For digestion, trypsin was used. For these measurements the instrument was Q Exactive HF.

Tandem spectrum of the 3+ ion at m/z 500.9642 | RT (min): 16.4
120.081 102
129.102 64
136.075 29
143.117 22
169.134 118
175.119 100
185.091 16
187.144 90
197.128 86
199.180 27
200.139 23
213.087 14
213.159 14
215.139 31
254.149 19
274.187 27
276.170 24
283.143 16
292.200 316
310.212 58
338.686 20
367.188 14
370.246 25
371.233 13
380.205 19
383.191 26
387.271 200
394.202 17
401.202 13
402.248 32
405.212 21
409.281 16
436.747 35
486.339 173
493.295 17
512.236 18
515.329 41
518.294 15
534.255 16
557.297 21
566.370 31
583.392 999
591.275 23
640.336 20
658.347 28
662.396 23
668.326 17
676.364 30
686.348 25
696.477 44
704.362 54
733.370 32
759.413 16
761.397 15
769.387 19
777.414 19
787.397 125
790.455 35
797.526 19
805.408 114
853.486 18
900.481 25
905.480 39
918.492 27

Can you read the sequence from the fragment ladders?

The neutral mass is 1499.871 Da for the 3+ precursor at m/z 500.9642.

Take water plus a proton (19.018) as the start and read the y series from the C-terminus:
y1 175.119: +156.101 = R
y2 274.187: +99.068 = V
y3 387.271: +113.084 = L/I
y4 486.339: +99.068 = V
y5 583.392: +97.053 = P
y6 696.477: +113.085 = L/I
y7 797.526: +101.049 = T
Whole peptide (MH+) minus the last y ion: 703.35 = a gap that this step does not resolve

From a start of one proton (1.007), the b ions read from the N-terminal end:
b2 276.170: +275.163 = possibly F + K (order not shown)
b3 405.212: +129.042 = E
b4 534.255: +129.043 = E
b5 591.275: +57.020 = G
b6 704.362: +113.087 = L/I
b7 805.408: +101.046 = T
b8 918.492: +113.084 = L/I

Combined: [275.163]EEGLTLPVLVR. These steps give only the mass of each gap. Read L as L or I.

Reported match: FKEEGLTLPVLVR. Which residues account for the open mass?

- FK: calculated 275.163, observed 275.163
Total: 1499.871 Da calculated, 1499.871 Da from the precursor.

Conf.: 99%
Explained peaks: 120.081 = imm. F, 169.134 = internal PV-CO, 175.119 = y1, 187.144 = internal LT-CO, 197.128 = internal PV, 213.159 = internal VL, 215.139 = internal LT, 274.187 = y2, 276.170 = b2, 292.200 = y5^2, 310.212 = internal LPV, 370.246 = y3-NH3, 387.271 = y3, 394.202 = b7-H2O^2, 401.202 = internal EGLT, 405.212 = b3, 409.281 = internal PVLV, 486.339 = y4, 534.255 = b4, 566.370 = y5-NH3, 583.392 = y5, 591.275 = b5, 676.364 = a6, 686.348 = b6-H2O, 696.477 = y6, 704.362 = b6, 777.414 = a7, 787.397 = b7-H2O, 797.526 = y7, 805.408 = b7, 900.481 = b8-H2O, 918.492 = b8